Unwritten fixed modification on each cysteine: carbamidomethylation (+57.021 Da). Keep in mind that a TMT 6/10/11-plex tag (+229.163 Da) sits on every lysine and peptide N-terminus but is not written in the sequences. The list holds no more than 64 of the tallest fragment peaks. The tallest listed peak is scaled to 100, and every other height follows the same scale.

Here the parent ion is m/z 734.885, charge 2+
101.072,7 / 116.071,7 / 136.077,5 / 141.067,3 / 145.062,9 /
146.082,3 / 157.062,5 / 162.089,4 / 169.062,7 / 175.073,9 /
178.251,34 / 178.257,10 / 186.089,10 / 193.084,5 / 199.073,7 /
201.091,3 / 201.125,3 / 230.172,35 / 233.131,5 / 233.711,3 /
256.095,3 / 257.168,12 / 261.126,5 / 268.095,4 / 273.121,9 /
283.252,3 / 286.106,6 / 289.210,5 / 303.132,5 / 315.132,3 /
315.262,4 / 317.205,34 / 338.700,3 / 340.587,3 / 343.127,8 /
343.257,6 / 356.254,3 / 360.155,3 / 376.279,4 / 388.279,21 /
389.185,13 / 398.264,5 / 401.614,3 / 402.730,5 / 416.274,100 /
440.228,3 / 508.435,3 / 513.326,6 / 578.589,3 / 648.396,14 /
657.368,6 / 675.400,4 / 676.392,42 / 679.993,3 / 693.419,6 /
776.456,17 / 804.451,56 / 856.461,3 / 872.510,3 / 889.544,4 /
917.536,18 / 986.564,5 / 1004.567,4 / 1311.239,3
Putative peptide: SVPYQLSSGQSS
Assignment confidence: 0.99
Competing matches: none found
Chemical formula: C60[13C]4H102N15[15N]O23 | Theoretical neutral mass: 1467.7408 Da | Intensity explained: 70% | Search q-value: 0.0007 | Source protein: Putative cell wall binding repeat 2-containing protein (Dhaf_4483, B8FWI6) | Taxon: Desulfitobacterium hafniense | Neutral mass: 1467.755 Da | Termini: one end was not made by the enzyme
Interpreted peaks: 193.08 [y2], 317.21 [b1], 416.27 [b2], 513.33 [b3], 676.39 [b4], 804.45 [b5], 917.54 [b6], 1004.57 [b7], 175.07 [y2-H2O], 303.13 [y3-H2O], 360.16 [y4-H2O], 398.26 [b2-H2O], 986.56 [b7-H2O], 289.21 [a1], 388.28 [a2], 648.40 [a4], 776.46 [a5], 889.54 [a6], 145.06 [int. SG], 186.09 [int. GQ], 201.13 [int. LS], 233.13 [int. PY-CO], 261.13 [int. PY], 273.12 [int. SGQ], 389.19 [int. PYQ], 101.07 [immonium Q], 136.08 [immonium Y], 230.17 [whole tag]

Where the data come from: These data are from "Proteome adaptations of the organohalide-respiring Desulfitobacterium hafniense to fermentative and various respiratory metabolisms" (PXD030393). The sample originates from Desulfitobacterium hafniense DCB-2. The sample: strain: DCB-2; material: cells; extract: OFF-Gel peptide fraction; fraction: 06. Proteolysis: trypsin. Spectra from Orbitrap Fusion Lumos, fragmentation method HCD.